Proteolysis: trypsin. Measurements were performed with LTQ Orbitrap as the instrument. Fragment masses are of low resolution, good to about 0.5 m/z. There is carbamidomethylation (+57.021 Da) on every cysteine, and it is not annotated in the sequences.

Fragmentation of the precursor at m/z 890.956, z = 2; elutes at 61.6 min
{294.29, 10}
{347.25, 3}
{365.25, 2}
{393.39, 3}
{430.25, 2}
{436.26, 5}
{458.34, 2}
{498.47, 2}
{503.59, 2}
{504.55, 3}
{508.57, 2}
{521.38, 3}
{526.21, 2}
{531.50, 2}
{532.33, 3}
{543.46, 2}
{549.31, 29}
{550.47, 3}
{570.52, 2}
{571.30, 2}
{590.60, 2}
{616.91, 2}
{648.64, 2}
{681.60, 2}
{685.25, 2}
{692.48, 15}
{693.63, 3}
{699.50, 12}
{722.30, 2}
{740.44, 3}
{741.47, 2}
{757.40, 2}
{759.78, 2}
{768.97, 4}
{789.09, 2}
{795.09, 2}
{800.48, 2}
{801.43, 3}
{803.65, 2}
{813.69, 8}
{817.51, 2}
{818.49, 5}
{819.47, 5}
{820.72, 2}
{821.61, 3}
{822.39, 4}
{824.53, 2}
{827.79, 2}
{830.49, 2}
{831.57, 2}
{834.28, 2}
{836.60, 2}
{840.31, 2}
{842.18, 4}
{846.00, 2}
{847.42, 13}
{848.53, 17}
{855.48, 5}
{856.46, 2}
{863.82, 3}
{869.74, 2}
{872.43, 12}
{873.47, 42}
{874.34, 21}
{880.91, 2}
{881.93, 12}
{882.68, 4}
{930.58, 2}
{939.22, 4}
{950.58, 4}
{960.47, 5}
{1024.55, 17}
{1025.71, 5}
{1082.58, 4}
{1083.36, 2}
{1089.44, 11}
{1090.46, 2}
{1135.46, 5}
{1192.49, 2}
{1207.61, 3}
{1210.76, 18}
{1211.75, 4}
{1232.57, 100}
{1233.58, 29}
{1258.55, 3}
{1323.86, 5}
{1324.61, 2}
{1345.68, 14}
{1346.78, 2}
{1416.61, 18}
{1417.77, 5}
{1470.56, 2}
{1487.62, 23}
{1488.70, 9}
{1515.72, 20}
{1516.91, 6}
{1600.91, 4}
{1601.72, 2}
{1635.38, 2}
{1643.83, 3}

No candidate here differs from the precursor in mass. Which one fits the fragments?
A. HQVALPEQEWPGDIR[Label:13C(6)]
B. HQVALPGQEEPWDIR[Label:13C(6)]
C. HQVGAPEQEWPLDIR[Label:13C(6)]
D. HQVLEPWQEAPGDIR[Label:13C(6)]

Option B, HQVALPGQEEPWDIR[Label:13C(6)]. For the b and y ions, the match counts are 16 for A, 21 for B, 12 for C and 9 for D.

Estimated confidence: firm, 99%
Fragment annotation: {"294.29": "y2", "347.25": "b3-18", "436.26": "b4", "521.38": "a5", "532.33": "b5-17", "549.31": "b5", "550.47": "b5 iso1", "692.48": "y5", "693.63": "y5 iso1", "822.39": "y14^2", "831.57": "b8", "881.93": "precursor-18^2", "950.58": "y7", "960.47": "b9", "1089.44": "b10", "1090.46": "b10 iso1", "1135.46": "y9", "1232.57": "y10", "1233.58": "y10 iso1", "1345.68": "y11", "1346.78": "y11 iso1", "1416.61": "y12", "1417.77": "y12 iso1", "1487.62": "b13", "1488.70": "b13 iso1", "1515.72": "y13", "1516.91": "y13 iso1", "1600.91": "b14", "1601.72": "b14 iso1", "1643.83": "y14"}